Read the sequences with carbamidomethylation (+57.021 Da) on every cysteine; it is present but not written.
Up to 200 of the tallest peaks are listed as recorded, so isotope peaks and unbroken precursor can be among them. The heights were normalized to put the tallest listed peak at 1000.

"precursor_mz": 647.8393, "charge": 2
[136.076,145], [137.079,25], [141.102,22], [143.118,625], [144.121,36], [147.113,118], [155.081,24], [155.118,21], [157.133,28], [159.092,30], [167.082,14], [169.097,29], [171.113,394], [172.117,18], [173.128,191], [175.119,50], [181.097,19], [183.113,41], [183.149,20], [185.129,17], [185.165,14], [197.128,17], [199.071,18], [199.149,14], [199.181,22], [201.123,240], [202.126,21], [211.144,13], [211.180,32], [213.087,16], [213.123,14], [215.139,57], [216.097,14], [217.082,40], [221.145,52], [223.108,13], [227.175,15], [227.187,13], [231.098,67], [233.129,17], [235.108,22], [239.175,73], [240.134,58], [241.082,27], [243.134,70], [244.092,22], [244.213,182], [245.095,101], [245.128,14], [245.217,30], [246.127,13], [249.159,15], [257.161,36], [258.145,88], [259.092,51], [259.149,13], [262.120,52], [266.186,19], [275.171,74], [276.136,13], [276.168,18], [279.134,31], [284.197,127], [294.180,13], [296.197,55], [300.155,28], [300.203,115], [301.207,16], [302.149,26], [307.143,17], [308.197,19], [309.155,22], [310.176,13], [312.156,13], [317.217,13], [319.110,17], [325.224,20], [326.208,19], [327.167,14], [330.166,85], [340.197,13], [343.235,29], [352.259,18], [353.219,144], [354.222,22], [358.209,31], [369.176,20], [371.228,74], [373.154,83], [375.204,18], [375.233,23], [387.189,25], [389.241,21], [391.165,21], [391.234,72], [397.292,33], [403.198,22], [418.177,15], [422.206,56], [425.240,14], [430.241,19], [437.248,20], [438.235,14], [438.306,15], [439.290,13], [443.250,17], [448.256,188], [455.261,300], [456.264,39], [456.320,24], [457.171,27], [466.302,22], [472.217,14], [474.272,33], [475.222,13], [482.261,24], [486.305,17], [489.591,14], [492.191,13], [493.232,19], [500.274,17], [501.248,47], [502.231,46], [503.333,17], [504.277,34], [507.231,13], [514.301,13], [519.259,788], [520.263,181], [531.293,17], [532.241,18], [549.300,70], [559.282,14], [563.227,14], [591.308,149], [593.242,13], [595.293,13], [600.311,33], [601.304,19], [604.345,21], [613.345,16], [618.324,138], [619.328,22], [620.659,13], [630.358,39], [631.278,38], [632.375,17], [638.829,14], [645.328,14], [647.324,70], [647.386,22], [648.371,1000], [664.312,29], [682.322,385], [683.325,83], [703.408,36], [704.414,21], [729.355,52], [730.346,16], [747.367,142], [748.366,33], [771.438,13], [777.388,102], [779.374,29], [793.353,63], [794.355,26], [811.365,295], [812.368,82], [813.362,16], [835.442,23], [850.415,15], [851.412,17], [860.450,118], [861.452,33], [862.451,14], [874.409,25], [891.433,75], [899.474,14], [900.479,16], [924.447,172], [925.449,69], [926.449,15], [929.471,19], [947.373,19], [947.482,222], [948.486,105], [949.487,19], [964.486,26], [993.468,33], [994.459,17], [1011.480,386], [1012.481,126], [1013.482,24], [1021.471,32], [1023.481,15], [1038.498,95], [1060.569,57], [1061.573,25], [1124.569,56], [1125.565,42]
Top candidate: GILSLEYPM[Oxidation]QK, probability 0.99
PTMs: oxidation on M9; Elemental formula: C58H95N13O18S; Calculated monoisotopic mass: 1293.6639 Da; Precursor error: +0.1 ppm; Bond coverage: 9 of 10; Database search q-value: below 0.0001; Protein match: Actin, putative (EHI_008780, C4M0P2); Organism: Entamoeba histolytica; Order taken from the database: G1-I2
Labelled peaks: 136.076 = Y immonium, 137.079 = Y immonium isotope, 143.118 = a2, 144.121 = a2 isotope, 147.113 = y1, 171.113 = b2, 172.117 = b2 isotope, 173.128 = int LS-CO, 183.113 = int LS-H2O, 199.181 = int IL-CO, 201.123 = int LS, 202.126 = int LS isotope, 215.139 = int LE-CO, 227.175 = int IL, 243.134 = int LE, 245.095 = int PM[Oxidation], 257.161 = y2-H2O, 258.145 = y2-NH3, 259.149 = y2-NH3 isotope, 266.186 = b3-H2O, 275.171 = y2, 284.197 = b3, 312.156 = int SLE-H2O, 330.166 = int SLE, 343.235 = a4, 353.219 = b4-H2O, 354.222 = b4-H2O isotope, 358.209 = y3-CH4SO, 371.228 = b4, 373.154 = int PM[Oxidation]Q, 422.206 = y3, 443.250 = int LSLE, 455.261 = y4-CH4SO, 456.264 = y4-CH4SO isotope, 466.302 = b5-H2O, 493.232 = int SLEY, 501.248 = y4-H2O, 502.231 = y4-NH3, 519.259 = y4, 520.263 = y4 isotope, 618.324 = y5-CH4SO, 619.328 = y5-CH4SO isotope, 638.829 = prec-H2O^2, 682.322 = y5, 683.325 = y5 isotope, 747.367 = y6-CH4SO, 748.366 = y6-CH4SO isotope, 793.353 = y6-H2O, 794.355 = y6-H2O isotope, 811.365 = y6, 812.368 = y6 isotope, 860.450 = y7-CH4SO, 861.452 = y7-CH4SO isotope, 862.451 = y7-CH4SO 2nd isotope, 924.447 = y7, 925.449 = y7 isotope, 926.449 = y7 2nd isotope, 947.482 = y8-CH4SO, 948.486 = y8-CH4SO isotope, 949.487 = y8-CH4SO 2nd isotope, 993.468 = y8-H2O, 1011.480 = y8, 1012.481 = y8 isotope, 1013.482 = y8 2nd isotope, 1060.569 = y9-CH4SO, 1061.573 = y9-CH4SO isotope, 1124.569 = y9, 1125.565 = y9 isotope
Looks chimeric with: EEFNWSEVTR, charge 2, m/z 648.80; its peaks: 175.119 = y1, 259.092 = b2, 276.168 = y2, 375.233 = y3, 504.277 = y4, 591.308 = y5, 777.388 = y6, 891.433 = y7, 1038.498 = y8

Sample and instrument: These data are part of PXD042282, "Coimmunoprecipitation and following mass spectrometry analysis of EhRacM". organism=Entamoeba histolytica HM-1:IMSS. Experimental condition: strain: HM-1:IMSS; material: trophozoites; genotype: HA-EhRacM overexpression; treatment: DSP crosslinking; medium: BIS medium; extract: anti-HA co-immunoprecipitation eluate. Digested with trypsin. The mass spectrometer was Orbitrap Fusion Lumos.